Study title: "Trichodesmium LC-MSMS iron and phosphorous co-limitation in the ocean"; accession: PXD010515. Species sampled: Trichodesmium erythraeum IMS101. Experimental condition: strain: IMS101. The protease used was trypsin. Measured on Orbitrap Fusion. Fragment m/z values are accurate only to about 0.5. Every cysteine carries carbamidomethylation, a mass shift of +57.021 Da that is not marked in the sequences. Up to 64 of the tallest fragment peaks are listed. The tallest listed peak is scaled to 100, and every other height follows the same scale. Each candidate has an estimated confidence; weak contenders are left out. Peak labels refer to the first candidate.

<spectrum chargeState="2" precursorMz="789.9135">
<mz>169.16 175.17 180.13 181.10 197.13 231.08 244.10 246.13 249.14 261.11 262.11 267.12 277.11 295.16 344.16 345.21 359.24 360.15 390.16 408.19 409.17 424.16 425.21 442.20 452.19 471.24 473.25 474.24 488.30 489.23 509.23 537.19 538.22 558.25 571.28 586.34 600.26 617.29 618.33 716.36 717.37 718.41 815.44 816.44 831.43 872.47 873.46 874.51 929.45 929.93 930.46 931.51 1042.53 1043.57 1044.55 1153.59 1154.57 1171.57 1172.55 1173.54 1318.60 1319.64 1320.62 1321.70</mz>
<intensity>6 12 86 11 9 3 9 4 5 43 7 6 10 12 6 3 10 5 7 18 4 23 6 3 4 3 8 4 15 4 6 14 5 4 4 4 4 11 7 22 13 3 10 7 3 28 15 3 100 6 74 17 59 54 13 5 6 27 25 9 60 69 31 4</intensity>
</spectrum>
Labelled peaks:
m/z 175.17: y1
m/z 246.13: y2
m/z 359.24: y3
m/z 488.30: y4
m/z 617.29: y5
m/z 716.36: y6
m/z 815.44: y7
m/z 872.47: y8
m/z 929.45: y9
m/z 1042.53: y10
m/z 1171.57: y11
m/z 586.34: y11(2+)
m/z 1318.60: y12
m/z 261.11: b2
m/z 408.19: b3
m/z 537.19: b4
m/z 471.24: y4-17
m/z 600.26: y5-17
m/z 1153.59: y11-18
m/z 1154.57: y11-17
m/z 244.10: b2-17
m/z 390.16: b3-18
m/z 509.23: a4
m/z 409.17: b3 M+1
m/z 489.23: y4 M+1
m/z 538.22: b4 M+1
m/z 717.37: y6 M+1
m/z 816.44: y7 M+1
m/z 873.46: y8 M+1
m/z 1172.55: y11 M+1
Shortlist:
#1 IM(+15.99)FELGGVVEEIAR: almost certain
Monoisotopic mass: 1577.8123 Da
Intensity explained: 51%
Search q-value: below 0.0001
Species: Trichodesmium erythraeum
Neutral mass: 1577.812 Da